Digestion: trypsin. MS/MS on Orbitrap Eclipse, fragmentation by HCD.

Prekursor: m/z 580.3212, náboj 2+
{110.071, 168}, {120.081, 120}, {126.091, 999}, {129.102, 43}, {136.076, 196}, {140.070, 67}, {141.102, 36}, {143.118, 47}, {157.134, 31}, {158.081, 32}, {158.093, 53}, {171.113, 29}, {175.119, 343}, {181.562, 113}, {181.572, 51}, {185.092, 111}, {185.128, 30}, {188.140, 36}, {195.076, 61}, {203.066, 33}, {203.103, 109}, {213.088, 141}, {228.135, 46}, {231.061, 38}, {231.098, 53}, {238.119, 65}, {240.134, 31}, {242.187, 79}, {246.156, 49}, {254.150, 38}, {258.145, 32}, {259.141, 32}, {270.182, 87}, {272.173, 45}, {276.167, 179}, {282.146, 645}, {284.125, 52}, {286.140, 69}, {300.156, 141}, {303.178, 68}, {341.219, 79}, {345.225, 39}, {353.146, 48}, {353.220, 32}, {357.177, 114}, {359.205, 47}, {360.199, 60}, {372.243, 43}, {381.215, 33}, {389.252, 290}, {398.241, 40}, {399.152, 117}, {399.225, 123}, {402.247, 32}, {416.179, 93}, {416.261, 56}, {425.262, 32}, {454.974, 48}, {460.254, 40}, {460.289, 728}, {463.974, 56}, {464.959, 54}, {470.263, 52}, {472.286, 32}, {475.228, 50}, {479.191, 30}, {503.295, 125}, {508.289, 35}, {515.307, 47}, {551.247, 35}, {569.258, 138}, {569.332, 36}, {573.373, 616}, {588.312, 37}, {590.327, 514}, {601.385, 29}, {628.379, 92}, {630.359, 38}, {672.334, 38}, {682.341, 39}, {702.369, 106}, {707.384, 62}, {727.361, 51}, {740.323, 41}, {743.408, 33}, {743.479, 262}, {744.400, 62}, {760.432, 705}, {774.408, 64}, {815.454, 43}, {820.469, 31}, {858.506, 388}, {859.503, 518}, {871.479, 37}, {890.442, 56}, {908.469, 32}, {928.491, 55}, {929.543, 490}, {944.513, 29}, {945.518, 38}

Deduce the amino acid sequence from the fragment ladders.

The 2+ precursor ion, m/z 580.3212, has neutral mass 1158.628 Da.

Here is the y series, read from the C-terminus and starting from water plus a proton (19.018):
y1 175.119: +156.101 = R
y2 276.167: +101.048 = T
y3 389.252: +113.085 = L/I
y4 460.289: +71.037 = A
y5 573.373: +113.084 = L/I
y(n) 743.479: +170.106 = a gap, perhaps A + V, or G + L/I
y(n) 858.506: +115.027 = D
y(n) 929.543: +71.037 = A
What is left from the last y ion to MH+: 230.09 = a gap, perhaps E + T, or M + V

Combined: {230.09}AD{170.106}LALTR. These steps give only the mass of each gap. Leu and Ile weigh the same, so both are written L.

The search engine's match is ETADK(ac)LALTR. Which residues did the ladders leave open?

- ET: calculated 230.090, observed 230.09
- K(ac): calculated 170.106, observed 170.106
Peptide mass: 1158.624 Da (calculated).

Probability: 0.99
Fragment matches:
175.119  y1
276.167  y2
389.252  y3
460.289  y4
573.373  y5
743.479  y6
372.243  y6 2+
858.506  y7
929.543  y8
231.098  b2
158.093  y1-NH3
259.141  y2-NH3
213.088  b2-H2O
284.125  b3-H2O
399.152  b4-H2O
569.258  b5-H2O
682.341  b6-H2O
203.103  a2
357.177  int ADK(ac)
399.225  int DK(ac)L
470.263  int ADK(ac)L
126.091  imm(K(ac)-NH3)
143.118  imm(K(ac))